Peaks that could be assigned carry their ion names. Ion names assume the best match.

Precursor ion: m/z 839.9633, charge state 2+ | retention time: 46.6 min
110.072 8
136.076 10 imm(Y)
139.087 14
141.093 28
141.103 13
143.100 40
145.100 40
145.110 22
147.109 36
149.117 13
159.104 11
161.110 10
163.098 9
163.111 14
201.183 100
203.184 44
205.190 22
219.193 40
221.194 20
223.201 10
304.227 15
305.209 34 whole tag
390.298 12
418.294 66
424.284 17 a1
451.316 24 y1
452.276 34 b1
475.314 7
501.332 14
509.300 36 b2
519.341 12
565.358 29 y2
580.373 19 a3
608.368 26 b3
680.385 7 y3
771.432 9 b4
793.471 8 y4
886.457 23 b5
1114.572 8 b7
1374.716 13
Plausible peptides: {"[iTRAQ8plex]-FGVYDIDNK[iTRAQ8plex]": 0.99}
Precursor mass error: -4.0 ppm | Cleavages seen: 8 of 8 | Taxon: Homo sapiens | Measured neutral mass: 1677.912 Da

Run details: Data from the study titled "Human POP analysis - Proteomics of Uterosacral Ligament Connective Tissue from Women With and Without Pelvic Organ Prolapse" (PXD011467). Species of origin: Homo sapiens. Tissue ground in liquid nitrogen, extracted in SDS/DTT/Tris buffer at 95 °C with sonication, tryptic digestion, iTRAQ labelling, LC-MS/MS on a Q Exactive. Conditions of this sample: material: uterosacral ligament connective tissue. The protease here was trypsin. The instrument in this experiment was Q Exactive.